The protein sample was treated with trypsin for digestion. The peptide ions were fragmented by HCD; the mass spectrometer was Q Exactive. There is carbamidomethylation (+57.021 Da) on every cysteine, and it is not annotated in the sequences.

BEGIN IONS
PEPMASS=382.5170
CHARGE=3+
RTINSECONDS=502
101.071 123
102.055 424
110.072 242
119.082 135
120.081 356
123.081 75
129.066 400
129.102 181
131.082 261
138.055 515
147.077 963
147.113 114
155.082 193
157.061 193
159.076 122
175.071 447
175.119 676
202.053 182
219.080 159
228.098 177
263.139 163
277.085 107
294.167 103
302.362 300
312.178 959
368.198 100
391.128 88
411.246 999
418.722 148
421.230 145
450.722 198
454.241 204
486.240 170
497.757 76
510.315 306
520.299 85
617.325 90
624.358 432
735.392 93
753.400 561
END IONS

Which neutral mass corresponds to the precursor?
The m/z less the proton mass (1.00728), all multiplied by 3, is 1144.529 Da.

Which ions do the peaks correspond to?
* 102.055 = immonium E
* 110.072 = immonium H
* 131.082 = int. SA-CO
* 147.077 = a2
* 157.061 = b2-H2O
* 159.076 = int. SA
* 175.071 = b2
* 175.119 = y1
* 219.080 = int. AM(ox)
* 228.098 = b3-H2O
* 277.085 = int. M(ox)E
* 294.167 = y2-H2O
* 312.178 = y2
* 368.198 = y6-H2O++
* 391.128 = int. M(ox)EN
* 411.246 = y3
* 418.722 = y7-CH4SO++
* 450.722 = y7++
* 454.241 = y8-CH4SO++
* 486.240 = y8++
* 510.315 = y4
* 624.358 = y5
* 735.392 = y6-H2O
* 753.400 = y6

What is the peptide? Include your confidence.
SSAM(ox)ENVVHR (confidence 99%)

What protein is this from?
UDP-N-acetylmuramoyl-tripeptide--D-alanyl-D-alanine ligase (murF, A0AAN5PGV8), residues 446 to 455.